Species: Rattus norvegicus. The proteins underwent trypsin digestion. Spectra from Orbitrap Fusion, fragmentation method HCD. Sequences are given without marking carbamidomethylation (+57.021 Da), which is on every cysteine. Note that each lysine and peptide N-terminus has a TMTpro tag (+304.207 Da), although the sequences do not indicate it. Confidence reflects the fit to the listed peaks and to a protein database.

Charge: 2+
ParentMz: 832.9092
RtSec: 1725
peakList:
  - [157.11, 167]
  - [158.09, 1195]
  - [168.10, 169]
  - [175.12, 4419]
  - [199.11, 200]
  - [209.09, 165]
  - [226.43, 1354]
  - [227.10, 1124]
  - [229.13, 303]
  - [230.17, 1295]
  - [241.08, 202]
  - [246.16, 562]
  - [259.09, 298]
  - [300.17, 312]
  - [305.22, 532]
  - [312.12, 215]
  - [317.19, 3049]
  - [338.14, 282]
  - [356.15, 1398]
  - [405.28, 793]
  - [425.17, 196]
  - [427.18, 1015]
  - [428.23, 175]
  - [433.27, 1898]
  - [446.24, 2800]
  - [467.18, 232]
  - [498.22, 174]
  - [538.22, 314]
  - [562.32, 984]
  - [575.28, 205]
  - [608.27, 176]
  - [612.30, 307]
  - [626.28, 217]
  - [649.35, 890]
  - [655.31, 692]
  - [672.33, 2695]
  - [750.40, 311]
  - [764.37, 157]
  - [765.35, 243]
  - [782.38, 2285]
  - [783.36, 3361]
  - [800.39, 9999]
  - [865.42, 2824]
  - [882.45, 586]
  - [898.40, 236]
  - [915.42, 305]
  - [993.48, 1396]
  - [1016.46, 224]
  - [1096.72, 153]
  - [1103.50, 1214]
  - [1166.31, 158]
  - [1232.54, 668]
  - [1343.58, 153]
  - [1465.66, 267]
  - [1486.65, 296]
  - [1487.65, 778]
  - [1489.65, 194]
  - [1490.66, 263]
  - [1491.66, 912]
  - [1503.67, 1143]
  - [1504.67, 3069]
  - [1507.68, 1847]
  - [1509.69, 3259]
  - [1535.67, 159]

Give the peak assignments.
175.12 is y1+ +R | 246.16 is y2+ +A | 317.19 is y3+ +A | 446.24 is y4+ +E | 575.28 is y5+ +E | 672.33 is y6+ +P | 800.39 is y7+ +Q | 915.42 is y8+ +D | 1016.46 is y9+ +T | 1103.50 is y10+ +S | 1232.54 is y11+ +E | 433.27 is b1+ +Q | 562.32 is b2+ +E | 649.35 is b3+ +S | 750.40 is b4+ +T | 865.42 is b5+ +D | 993.48 is b6+ +Q | 157.11 is y1-H2O+ | 158.09 is y1-NH3+ | 229.13 is y2-NH3+ | 300.17 is y3-NH3+ | 428.23 is y4-H2O+ | 655.31 is y6-NH3+ | 782.38 is y7-H2O+ | 783.36 is y7-NH3+ | 898.40 is y8-NH3+ | 405.28 is a1+ | 199.11 is int(PE-CO) | 209.09 is int(PE-H2O) | 227.10 is int(PE) | 241.08 is int(EE-H2O) | 259.09 is int(EE) | 338.14 is int(PEE-H2O) | 356.15 is int(PEE) | 427.18 is int(PEEA) | 498.22 is int(PEEAA) | 305.22 is intact tag

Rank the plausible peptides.
QESTDQPEEAAR
Est. probability: 99%